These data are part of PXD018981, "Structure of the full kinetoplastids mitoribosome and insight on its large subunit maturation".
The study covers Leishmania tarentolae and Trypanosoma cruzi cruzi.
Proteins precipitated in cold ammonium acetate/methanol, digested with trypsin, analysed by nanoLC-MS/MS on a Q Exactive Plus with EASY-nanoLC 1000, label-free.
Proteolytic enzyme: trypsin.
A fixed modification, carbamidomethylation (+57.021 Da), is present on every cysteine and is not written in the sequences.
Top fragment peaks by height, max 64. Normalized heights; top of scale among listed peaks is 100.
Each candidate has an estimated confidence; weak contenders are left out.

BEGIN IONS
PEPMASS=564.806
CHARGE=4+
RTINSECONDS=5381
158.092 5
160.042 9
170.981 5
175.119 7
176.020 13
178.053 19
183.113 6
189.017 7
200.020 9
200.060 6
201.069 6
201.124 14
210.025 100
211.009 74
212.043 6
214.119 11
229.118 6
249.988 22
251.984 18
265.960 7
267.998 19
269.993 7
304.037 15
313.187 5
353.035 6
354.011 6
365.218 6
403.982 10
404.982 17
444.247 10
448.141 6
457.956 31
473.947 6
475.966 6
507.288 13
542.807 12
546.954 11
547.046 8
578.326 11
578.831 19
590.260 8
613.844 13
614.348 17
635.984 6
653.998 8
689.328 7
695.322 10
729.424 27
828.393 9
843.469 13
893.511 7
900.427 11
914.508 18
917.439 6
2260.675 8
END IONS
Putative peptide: EVVKTCEALAAAVANPKEVTR
Posterior probability: 99%
Modified residues: only the fixed ones
Theoretical neutral mass: 2255.1944 Da
Precursor neutral mass: 2255.195 Da
Explained peaks: 158.092 is y1-NH3; 175.119 is y1; 201.124 is a2; 214.119 is internal-AAA; 229.118 is b2; 313.187 is internal-AAAV; 365.218 is y6²⁺; 507.288 is y9²⁺; 542.807 is y10²⁺; 578.326 is y11²⁺; 613.844 is y12²⁺; 614.348 is y12²⁺+i; 729.424 is y6; 828.393 is b7-H2O; 843.469 is y7; 900.427 is b8-NH3; 914.508 is y8; 917.439 is b8